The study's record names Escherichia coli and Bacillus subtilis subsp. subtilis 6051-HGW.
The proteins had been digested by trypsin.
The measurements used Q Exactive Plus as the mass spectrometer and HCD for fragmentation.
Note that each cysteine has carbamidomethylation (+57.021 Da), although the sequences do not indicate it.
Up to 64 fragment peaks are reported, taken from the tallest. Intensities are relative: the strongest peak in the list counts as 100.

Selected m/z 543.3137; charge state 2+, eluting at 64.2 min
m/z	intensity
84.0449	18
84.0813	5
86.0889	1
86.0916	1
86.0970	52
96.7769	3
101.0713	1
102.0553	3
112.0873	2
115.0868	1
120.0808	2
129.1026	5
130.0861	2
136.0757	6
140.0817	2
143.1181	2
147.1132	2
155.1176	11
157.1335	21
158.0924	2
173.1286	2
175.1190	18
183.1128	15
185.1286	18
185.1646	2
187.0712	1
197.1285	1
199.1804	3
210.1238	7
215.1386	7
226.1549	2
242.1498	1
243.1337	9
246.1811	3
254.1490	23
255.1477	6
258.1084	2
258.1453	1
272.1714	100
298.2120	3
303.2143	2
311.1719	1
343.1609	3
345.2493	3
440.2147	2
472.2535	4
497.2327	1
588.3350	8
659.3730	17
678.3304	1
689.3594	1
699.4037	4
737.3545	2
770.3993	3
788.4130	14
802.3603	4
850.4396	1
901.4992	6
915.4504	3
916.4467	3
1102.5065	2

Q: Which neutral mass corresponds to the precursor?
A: 1084.613 Da [(m/z − 1.00728) × 2].

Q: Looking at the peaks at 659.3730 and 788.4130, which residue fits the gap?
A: The peaks are 129.0400 apart, matching glutamate (E) with residue mass 129.0426.

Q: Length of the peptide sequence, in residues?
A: 11 amino acid residues.

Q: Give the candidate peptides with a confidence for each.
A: ALIEAGADVVK
Assignment confidence: 99%
Other candidates: none found

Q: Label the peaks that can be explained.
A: y1 (147.1132), y2 (246.1811), y3 (345.2493), y6 (588.3350), y7 (659.3730), y8 (788.4130), y9 (901.4992), b2 (185.1286), b3 (298.2120), y1-H2O (129.1026), y1-NH3 (130.0861), y8-H2O (770.3993), a2 (157.1335), EAG internal (258.1084), GADV internal (343.1609), immonium E-H2O (84.0449), immonium K-NH3 (84.0813), immonium L/I (86.0970), immonium E (102.0553)

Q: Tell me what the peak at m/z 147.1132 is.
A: m/z 147.1132 is labelled y1, which refers to the last residue (K), charge 1+.

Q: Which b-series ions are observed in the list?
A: b2 and b3.

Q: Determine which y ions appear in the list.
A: y1, y2, y3, y6, y7, y8 and y9.